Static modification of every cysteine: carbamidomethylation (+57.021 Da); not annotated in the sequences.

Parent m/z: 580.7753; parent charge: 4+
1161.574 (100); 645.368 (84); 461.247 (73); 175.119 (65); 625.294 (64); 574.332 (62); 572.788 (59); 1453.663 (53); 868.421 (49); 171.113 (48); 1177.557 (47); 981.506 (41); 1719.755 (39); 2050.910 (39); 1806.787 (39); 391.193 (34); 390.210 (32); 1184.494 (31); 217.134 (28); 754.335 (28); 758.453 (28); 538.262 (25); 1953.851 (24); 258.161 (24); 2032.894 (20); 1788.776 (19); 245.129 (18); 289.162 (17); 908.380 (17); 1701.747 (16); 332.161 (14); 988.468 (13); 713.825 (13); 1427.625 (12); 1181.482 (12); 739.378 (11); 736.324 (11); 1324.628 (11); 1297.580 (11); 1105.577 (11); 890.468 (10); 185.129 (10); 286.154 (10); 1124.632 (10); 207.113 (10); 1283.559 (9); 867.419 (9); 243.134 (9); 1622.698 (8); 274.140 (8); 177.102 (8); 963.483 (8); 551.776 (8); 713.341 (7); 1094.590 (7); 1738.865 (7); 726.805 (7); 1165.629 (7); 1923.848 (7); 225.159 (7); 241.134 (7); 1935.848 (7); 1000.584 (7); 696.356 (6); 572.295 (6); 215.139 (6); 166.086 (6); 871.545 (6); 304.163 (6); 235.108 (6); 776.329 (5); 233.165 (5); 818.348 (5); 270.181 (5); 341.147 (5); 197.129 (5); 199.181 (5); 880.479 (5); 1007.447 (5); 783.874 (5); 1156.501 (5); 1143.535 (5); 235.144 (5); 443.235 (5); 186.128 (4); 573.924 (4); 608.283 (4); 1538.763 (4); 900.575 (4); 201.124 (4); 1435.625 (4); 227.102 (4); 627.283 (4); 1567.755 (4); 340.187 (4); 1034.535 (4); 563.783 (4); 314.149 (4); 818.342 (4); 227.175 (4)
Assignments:
175.119,y1+
304.163,y2+
391.193,y3+
538.262,y4+
625.294,y5+
754.335,y6+
867.419,y7+
1143.535,y9+
726.805,y12++
776.329,y13++
1622.698,y14+
1719.755,y15+
1806.787,y16+
1953.851,y17+
2050.910,y18+
171.113,b2+
270.181,b3+
1177.557,b12+
1324.628,b13+
1453.663,b14+
286.154,y2-H2O+
736.324,y6-H2O+
1701.747,y15-H2O+
1788.776,y16-H2O+
1935.848,y17-H2O+
2032.894,y18-H2O+
314.149,PFS-H2O internal
332.161,PFS internal
Best match: VAVPFSPAVGVDFELESFSER, carrying a calcium ion in place of two protons (+37.947 Da) at an undetermined site
Reliability: 0.90
Protein: Carboxypeptidase E (Cpe, Q00493)

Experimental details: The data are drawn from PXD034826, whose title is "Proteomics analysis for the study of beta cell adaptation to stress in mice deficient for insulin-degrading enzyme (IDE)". The sample derives from Mus musculus. The sample: strain: NOD; material: pancreatic islets. Protein digestion was performed with trypsin. Measured on timsTOF. Peaks come from MaxQuant's processed lists, in which most multiply charged fragments are given as 1+.